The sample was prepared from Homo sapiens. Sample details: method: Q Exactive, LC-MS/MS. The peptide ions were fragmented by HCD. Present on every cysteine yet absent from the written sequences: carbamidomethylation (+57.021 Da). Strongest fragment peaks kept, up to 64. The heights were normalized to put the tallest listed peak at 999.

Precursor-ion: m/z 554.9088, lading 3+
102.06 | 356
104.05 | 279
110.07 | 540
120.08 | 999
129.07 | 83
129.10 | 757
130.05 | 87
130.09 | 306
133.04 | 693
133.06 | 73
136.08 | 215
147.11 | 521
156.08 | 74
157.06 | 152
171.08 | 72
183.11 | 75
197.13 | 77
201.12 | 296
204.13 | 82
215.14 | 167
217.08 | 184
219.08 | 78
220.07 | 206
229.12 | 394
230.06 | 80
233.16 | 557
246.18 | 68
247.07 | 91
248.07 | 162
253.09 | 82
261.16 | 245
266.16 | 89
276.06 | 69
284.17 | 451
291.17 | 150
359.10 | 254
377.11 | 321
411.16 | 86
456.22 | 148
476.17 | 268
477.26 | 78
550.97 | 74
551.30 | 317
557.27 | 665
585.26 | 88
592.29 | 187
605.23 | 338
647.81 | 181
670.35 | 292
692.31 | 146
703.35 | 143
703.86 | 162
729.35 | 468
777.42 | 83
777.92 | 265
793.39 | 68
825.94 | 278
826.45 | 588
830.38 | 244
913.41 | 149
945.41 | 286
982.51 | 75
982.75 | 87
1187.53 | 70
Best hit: CSEVEIDCLTGDHK [very high]
Formula: C66H107N19O27S2 | Theoretical neutral mass: 1661.7025 Da | Mass error: +1.2 ppm | Bond coverage: 11 of 13 | Observed mass: 1661.705 Da | Order not shown by the fragments: C1-S2, G11-D12
Peak assignments:
| m/z | ion |
|---|---|
| 147.11 | y(1) |
| 284.17 | y(2) |
| 456.22 | y(4) |
| 557.27 | y(5) |
| 670.35 | y(6) |
| 830.38 | y(7) |
| 945.41 | y(8) |
| 1187.53 | y(10) |
| 248.07 | b(2) |
| 377.11 | b(3) |
| 476.17 | b(4) |
| 605.23 | b(5) |
| 129.10 | y(1)-H2O |
| 130.09 | y(1)-NH3 |
| 266.16 | y(2)-H2O |
| 585.26 | y(10)-H2O(2+) |
| 230.06 | b(2)-H2O |
| 359.10 | b(3)-H2O |
| 133.04 | a(1) |
| 220.07 | a(2) |
| 411.16 | internal-TGDH |
| 102.06 | immonium E |
| 110.07 | immonium H |